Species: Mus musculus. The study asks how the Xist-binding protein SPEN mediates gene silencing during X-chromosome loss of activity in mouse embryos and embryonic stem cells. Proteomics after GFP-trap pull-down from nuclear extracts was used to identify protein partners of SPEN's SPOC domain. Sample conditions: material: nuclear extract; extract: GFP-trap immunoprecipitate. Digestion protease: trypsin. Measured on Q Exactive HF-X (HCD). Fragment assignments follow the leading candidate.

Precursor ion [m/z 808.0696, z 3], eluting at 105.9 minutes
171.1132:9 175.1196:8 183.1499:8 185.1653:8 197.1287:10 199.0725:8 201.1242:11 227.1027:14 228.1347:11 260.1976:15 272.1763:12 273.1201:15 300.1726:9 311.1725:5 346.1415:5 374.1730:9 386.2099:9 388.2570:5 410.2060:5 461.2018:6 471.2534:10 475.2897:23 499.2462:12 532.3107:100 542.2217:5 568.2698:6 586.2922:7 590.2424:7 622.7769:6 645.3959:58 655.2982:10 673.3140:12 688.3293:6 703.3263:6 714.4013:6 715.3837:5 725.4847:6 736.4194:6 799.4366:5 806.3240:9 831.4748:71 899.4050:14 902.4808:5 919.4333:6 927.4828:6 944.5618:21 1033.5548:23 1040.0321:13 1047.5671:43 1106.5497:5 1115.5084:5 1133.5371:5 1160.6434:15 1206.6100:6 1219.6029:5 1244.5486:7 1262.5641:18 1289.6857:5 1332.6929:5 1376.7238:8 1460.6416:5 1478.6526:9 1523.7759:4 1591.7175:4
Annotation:
- y5, 532.3107
- y7, 831.4748
- y6, 645.3959
- y9, 1047.5671
- y4, 475.2897
- y8, 944.5618
- b13, 1262.5641
- internal-GSQ, 273.1201
- y2, 260.1976
- y10, 1160.6434
- b10, 899.4050
- internal-PE, 227.1027
- b8, 673.3140
- internal-IW-CO, 272.1763
- b6, 499.2462
- internal-GGL, 228.1347
- internal-LS, 201.1242
- b8-H2O, 655.2982
- b15, 1478.6526
- internal-IW, 300.1726
- internal-GL, 171.1132
- internal-PEF, 374.1730
- y12, 1376.7238
- b7, 586.2922
- b13-H2O, 1244.5486
- internal-SPEF, 461.2018
- b7-H2O, 568.2698
- y11, 1289.6857
- internal-ELC, 346.1415
- y3, 388.2570
- b12-H2O, 1115.5084
- b15-H2O, 1460.6416
- b16, 1591.7175
- y13, 1523.7759
Likeliest peptide: AAEGGLSSPEFSELCIWLGSQIK
Estimated confidence: very high
Alternatives: nothing close
Modifications: none
Chemical formula: C108H168N26O35S
Cleavages seen: 15 of 22
From protein: Protein FAM98B (Fam98b, Q80VD1)
Protein positions: 38-60
Order taken from the database: A1-L6, P9-E10, I22-K23